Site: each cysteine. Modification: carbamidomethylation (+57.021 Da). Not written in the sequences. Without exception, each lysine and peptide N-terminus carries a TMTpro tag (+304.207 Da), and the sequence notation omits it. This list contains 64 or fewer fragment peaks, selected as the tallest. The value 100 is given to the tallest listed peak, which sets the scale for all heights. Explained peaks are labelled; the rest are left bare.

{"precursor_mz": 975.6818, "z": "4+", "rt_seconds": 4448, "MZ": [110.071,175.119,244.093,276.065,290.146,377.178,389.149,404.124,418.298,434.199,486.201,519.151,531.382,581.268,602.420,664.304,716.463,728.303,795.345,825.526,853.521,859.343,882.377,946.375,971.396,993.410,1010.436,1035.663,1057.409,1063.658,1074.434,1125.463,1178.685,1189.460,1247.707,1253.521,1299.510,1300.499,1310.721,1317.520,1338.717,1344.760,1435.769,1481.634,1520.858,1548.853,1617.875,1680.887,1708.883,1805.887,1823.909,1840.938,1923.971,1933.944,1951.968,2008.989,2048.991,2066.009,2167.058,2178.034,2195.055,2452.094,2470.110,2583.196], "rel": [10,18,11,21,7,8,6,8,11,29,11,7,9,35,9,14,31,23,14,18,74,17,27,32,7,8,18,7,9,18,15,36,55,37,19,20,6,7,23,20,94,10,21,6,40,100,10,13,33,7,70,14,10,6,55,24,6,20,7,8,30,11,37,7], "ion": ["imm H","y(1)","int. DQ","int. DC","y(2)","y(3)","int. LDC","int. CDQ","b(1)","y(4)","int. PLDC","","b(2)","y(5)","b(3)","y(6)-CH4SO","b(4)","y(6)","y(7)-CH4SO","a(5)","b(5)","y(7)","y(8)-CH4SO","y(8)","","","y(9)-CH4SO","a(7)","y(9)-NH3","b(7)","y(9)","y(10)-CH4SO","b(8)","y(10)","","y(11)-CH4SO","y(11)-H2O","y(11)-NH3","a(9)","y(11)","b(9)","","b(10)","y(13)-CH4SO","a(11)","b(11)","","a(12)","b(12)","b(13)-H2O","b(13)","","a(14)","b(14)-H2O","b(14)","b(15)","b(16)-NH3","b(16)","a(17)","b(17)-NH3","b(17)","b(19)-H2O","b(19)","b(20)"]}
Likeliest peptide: LLANHPLDCPICDQGGECDLQDQSMM[Oxidation]FGSDR
Confidence: 0.95
Elemental formula: C153[13C]7H252N44[15N]2O57S5 | Calculated mass: 3898.7014 Da | Matched intensity: 95% | Backbone bonds with an ion: 28 of 30 | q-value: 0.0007 | Measured neutral mass: 3898.698 Da | Termini: one end was not made by the enzyme | Order taken from the database: P6-L7, C18-D19

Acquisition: The sample material stems from Rattus norvegicus. Recorded for this sample: material: hippocampus; time: aged (70 weeks old at start); tmt mix: ethanol gavage and water gavage rats; fraction: 19. Protease: trypsin. Instrument used: Q Exactive HF.